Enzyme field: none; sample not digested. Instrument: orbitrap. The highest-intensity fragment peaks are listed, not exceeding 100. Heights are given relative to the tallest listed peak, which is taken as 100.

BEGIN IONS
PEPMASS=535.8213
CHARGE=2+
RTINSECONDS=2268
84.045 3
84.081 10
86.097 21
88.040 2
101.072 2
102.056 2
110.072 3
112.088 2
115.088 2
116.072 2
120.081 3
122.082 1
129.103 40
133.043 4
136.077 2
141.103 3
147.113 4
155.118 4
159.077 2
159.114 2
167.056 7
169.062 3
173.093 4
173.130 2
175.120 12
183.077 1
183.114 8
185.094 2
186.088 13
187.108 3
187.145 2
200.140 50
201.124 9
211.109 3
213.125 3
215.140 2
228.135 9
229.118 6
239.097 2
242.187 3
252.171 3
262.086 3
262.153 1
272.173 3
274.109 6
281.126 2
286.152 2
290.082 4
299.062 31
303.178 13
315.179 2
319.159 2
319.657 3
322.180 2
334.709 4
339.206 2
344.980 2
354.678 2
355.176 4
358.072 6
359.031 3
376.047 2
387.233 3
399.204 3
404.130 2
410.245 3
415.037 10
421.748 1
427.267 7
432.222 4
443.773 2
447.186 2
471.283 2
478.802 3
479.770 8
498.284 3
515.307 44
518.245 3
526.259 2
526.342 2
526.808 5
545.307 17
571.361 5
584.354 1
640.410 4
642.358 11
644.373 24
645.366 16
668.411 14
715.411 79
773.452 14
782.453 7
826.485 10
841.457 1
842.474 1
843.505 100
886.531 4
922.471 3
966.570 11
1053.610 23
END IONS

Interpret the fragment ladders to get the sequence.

The precursor is at m/z 535.8213, its charge is 2+, and its neutral mass is 1069.628 Da.

y series, C-terminal residue first, counted from water plus a proton (19.018):
y1 175.120: +156.102 = R
y2 303.178: +128.058 = Q
y3 432.222: +129.044 = E
y4 545.307: +113.085 = L/I
y5 644.373: +99.066 = V
y6 715.411: +71.038 = A
y7 843.505: +128.094 = K
MH+ - last y ion: 227.13 = possibly A + R, or L/I + N, or Q + V (order not shown)

b ions read from the N-terminal end; the starting point is a proton (1.007):
b2 228.135: +227.128 = possibly A + R, or L/I + N, or Q + V (order not shown)
b4 427.267: +199.132 = possibly A + K (order not shown)
b5 526.342: +99.075 = V

That gives {227.128}KAVLEQR; these steps do not settle the rest. I and L are not distinguished.

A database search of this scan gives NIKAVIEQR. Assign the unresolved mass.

NI weighs 227.127, for the gap of 227.128.
Total: 1069.624 Da calculated, 1069.628 Da from the precursor.

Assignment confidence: almost certain, 99%
Explained peaks:
843.505  y7
715.411  y6
200.140  a2
644.373  y5
86.097  Imm-L/I
545.307  y4
303.178  y2
175.120  y1
826.485  y7-NH3
84.081  Imm-K-NH3
228.135  b2
427.267  b4
432.222  y3
84.045  Imm-E-H2O
242.187  IK internal
410.245  b4-NH3
478.802  y8^2
211.109  b2-NH3
102.056  Imm-E
526.342  b5
112.088  Imm-R-NH3
101.072  Imm-Q
286.152  y2-NH3
339.206  b3-NH3